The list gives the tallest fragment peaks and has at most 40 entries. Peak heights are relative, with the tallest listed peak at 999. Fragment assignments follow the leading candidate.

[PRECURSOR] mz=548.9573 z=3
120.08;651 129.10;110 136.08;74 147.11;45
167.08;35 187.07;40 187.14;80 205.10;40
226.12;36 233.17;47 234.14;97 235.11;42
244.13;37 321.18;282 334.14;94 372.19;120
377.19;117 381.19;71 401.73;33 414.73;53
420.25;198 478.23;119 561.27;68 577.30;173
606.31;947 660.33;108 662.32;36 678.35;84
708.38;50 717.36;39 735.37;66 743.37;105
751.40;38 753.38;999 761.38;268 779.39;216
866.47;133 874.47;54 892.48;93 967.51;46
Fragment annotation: 120.08: immonium F, 129.10: y1-H2O, 136.08: immonium Y, 147.11: y1, 187.07: internal GE, 205.10: internal FG, 226.12: b2-H2O, 234.14: y2, 235.11: internal YA, 244.13: b2, 321.18: y3, 334.14: internal FGE, 377.19: y7²⁺, 381.19: b7-H2O²⁺, 420.25: y4, 478.23: b4, 577.30: b5, 606.31: y6, 660.33: b6-H2O, 678.35: b6, 735.37: y7-H2O, 751.40: a7, 753.38: y7, 761.38: b7-H2O, 779.39: b7, 866.47: y8, 874.47: b8-H2O, 892.48: b8, 967.51: y9
Match: DKYAVTTLFGEVSSK - 99%
Mods: none; Share of listed intensity explained: 89%; Observed mass: 1643.850 Da

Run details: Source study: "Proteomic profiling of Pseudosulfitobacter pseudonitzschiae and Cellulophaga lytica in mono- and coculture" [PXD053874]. Species in the dataset: Cellulophaga lytica and Pseudosulfitobacter pseudonitzschiae. Experimental condition: material: cells from agar colonies; medium: RMAR agar (1.2% agar). The peptides result from digestion with trypsin. Peptides were fragmented with HCD and the spectra were recorded on Orbitrap Exploris 480.